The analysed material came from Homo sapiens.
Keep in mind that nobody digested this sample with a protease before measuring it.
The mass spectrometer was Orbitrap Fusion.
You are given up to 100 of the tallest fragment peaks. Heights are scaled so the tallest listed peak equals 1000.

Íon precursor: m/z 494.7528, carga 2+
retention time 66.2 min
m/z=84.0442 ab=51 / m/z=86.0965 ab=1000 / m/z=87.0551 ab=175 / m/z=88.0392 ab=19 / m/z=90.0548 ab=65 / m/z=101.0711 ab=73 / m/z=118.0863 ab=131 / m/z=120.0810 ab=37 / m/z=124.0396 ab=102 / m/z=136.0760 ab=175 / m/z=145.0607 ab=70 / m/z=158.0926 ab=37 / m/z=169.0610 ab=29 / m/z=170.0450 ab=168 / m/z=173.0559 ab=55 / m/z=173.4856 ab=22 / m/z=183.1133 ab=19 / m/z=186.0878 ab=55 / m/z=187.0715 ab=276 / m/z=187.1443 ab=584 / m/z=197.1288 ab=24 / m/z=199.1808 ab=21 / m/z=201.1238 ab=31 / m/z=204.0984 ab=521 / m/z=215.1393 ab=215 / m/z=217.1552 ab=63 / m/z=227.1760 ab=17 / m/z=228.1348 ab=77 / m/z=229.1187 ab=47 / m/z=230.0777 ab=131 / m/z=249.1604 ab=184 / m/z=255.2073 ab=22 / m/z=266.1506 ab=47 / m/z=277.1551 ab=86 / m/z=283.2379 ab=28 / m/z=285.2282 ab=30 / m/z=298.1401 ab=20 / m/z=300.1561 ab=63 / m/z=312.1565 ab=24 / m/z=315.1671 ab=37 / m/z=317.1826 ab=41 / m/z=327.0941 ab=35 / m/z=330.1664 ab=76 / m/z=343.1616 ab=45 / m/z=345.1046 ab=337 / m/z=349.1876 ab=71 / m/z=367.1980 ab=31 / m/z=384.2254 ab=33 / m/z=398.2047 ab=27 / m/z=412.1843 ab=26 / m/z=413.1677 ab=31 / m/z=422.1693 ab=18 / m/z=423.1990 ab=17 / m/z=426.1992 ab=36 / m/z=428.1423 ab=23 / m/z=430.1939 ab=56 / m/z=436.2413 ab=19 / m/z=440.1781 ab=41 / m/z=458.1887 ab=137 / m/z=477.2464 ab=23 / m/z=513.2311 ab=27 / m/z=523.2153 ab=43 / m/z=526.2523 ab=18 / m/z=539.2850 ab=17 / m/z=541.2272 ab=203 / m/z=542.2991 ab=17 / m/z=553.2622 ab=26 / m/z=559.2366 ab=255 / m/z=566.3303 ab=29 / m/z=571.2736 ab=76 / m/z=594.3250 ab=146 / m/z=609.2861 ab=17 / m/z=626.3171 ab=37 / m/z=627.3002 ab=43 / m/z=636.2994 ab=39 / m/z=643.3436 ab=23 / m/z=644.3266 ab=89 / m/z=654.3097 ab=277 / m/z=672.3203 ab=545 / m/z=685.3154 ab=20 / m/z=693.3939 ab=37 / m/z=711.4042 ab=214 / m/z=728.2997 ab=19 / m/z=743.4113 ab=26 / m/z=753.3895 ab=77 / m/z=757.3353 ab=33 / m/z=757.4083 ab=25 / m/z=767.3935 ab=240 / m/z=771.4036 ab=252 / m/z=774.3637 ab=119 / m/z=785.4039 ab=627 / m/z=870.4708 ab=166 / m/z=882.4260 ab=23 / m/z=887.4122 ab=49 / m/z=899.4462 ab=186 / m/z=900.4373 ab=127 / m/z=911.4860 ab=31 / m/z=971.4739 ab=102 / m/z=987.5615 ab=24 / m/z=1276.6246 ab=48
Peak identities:
90.0548 → y1
204.0984 → y2
317.1826 → y3
774.3637 → y8
215.1393 → b2
330.1664 → b3
559.2366 → b6
672.3203 → b7
785.4039 → b8
899.4462 → b9
186.0878 → y2-H2O
187.0715 → y2-NH3
300.1561 → y3-NH3
757.3353 → y8-NH3
197.1288 → b2-H2O
312.1565 → b3-H2O
426.1992 → b5-H2O
541.2272 → b6-H2O
654.3097 → b7-H2O
767.3935 → b8-H2O
882.4260 → b9-NH3
187.1443 → a2
644.3266 → a7
757.4083 → a8
145.0607 → internal DG-CO
173.0559 → internal DG
199.1808 → internal II-CO
201.1238 → internal LD-CO
227.1760 → internal II
228.1348 → internal IN
229.1187 → internal LD
230.0777 → internal DGG
343.1616 → internal LDGG
345.1046 → internal DGGD
86.0965 → imm L/I
87.0551 → imm N
88.0392 → imm D
Putative peptide: TLDGGDIINA (0.99)
PTMs: none
Formula: C41H69N11O17
Theoretical neutral mass: 987.4873 Da
Precursor mass error: +3.8 ppm
Cleavages seen: 6 of 9
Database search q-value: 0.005
Residues whose order the peaks leave open: T1-L2, G4-D6
Probable co-eluting peptide: YLPPATQVV, charge 2, m/z 494.28; its peaks: y1 118.0863, y2 217.1552, b2 277.1551, b5 542.2991, b6 643.3436, y7 711.4042, b7 771.4036, b8 870.4708